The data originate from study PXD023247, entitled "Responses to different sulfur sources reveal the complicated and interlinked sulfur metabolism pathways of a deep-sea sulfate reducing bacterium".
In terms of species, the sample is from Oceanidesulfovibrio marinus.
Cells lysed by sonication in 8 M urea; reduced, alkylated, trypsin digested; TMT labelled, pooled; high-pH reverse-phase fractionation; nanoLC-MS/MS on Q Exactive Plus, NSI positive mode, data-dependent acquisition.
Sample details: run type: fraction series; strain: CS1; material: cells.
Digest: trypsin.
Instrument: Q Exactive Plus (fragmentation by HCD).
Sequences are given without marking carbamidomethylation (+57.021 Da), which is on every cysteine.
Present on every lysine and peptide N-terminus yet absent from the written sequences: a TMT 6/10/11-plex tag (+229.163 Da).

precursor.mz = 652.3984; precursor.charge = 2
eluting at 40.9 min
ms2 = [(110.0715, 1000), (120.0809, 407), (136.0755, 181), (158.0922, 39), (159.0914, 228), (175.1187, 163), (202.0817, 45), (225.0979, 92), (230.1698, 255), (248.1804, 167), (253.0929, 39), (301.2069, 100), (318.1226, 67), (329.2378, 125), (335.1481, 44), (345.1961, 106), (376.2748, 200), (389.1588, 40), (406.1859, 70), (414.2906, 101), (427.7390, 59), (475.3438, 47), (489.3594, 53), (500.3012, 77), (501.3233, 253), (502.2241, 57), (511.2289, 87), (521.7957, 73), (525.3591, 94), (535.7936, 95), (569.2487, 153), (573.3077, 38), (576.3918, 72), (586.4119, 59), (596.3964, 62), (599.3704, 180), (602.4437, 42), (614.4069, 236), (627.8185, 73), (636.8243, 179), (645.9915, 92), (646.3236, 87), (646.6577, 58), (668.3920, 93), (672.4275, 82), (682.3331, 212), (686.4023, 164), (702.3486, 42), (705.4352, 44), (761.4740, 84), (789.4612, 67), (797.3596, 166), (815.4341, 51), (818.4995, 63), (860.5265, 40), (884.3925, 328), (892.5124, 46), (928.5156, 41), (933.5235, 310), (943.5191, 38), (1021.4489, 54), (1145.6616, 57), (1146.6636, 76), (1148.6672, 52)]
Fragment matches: [(230.1698, "intact tag"), (376.2748, "y1"), (345.1961, "b1"), (489.3594, "y2"), (815.4341, "b5"), (602.4437, "y3"), (702.3486, "b4"), (928.5156, "b6"), (860.5265, "y5"), (573.3077, "b3")]
Best match: DVEELLK
Conf.: fairly confident
Molecular formula: C53[13C]8H104N10[15N]2O18 | Calculated mass: 1302.7801 Da | Observed mass: 1302.782 Da | Order taken from the database: none